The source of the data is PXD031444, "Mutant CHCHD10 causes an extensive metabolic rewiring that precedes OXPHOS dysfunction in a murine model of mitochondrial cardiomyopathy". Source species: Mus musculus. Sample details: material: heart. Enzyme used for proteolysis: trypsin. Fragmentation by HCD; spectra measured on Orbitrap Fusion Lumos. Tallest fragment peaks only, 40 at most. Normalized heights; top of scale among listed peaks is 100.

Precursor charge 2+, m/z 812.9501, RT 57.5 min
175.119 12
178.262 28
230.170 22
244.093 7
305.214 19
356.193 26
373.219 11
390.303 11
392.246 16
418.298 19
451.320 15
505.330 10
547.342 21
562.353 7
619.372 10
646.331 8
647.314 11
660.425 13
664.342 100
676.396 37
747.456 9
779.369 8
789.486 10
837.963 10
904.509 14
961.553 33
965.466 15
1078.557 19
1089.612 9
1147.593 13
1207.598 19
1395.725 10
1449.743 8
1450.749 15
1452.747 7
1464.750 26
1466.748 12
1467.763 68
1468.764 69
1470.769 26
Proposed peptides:
* (+304.21)-LEISVDQYPTR [99%]
Mods: a TMTpro tag on the N-terminus
Chemical formula: C66[13C]7H118N16[15N]2O23
Monoisotopic mass: 1623.8793 Da
Matched intensity: 46%
Backbone bonds with an ion: 9 of 10
Peak identities:
175.119  y1
373.219  y3
664.342  y5
779.369  y6
965.466  y8
1078.557  y9
1207.598  y10
418.298  b1
547.342  b2
660.425  b3
747.456  b4
961.553  b6
1089.612  b7
356.193  y3-17
646.331  y5-18
647.314  y5-17
390.303  a1
244.093  internal DQ
305.214  cleaved tag